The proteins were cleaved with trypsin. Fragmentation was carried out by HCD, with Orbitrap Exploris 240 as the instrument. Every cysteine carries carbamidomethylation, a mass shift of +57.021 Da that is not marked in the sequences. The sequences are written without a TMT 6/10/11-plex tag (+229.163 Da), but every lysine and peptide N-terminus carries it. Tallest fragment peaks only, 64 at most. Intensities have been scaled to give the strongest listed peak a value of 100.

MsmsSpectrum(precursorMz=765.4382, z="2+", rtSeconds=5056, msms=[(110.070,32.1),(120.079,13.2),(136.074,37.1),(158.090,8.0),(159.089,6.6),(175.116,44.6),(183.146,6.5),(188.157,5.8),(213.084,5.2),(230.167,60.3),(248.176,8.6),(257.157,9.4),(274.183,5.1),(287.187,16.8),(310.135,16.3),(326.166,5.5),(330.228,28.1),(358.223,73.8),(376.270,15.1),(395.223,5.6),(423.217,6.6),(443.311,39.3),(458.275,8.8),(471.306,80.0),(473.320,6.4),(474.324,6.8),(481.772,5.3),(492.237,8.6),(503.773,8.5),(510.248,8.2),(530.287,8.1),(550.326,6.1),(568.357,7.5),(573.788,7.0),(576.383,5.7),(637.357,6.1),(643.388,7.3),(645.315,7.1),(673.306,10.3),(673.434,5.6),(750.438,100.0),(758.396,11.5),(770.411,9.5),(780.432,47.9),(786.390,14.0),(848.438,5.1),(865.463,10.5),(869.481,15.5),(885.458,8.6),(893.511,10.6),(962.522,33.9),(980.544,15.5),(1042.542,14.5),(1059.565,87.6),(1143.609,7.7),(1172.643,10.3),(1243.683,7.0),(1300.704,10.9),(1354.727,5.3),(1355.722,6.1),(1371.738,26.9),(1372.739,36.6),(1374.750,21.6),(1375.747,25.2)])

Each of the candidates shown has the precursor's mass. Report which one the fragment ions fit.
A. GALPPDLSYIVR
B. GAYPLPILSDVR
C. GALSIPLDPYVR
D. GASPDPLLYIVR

GALPPDLSYIVR, listed as A. Matched b and y fragment ions: 17 for A, 5 for B, 8 for C and 8 for D.

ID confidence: confident
Fragment annotation: 175.116 y1, 274.183 y2, 550.326 y4, 637.357 y5, 750.438 y6, 865.463 y7, 962.522 y8, 1059.565 y9, 530.287 y9(2+), 1172.643 y10, 1243.683 y11, 287.187 b1, 358.223 b2, 471.306 b3, 568.357 b4, 780.432 b6, 893.511 b7, 980.544 b8, 1143.609 b9, 158.090 y1-17, 257.157 y2-17, 848.438 y7-17, 1042.542 y9-17, 330.228 a2, 443.311 a3, 213.084 int(PD), 310.135 int(PPD), 326.166 int(PDL), 423.217 int(LPPD), 510.248 int(PPDLS), 673.306 int(PPDLSY), 136.074 imm(Y), 230.167 cleaved tag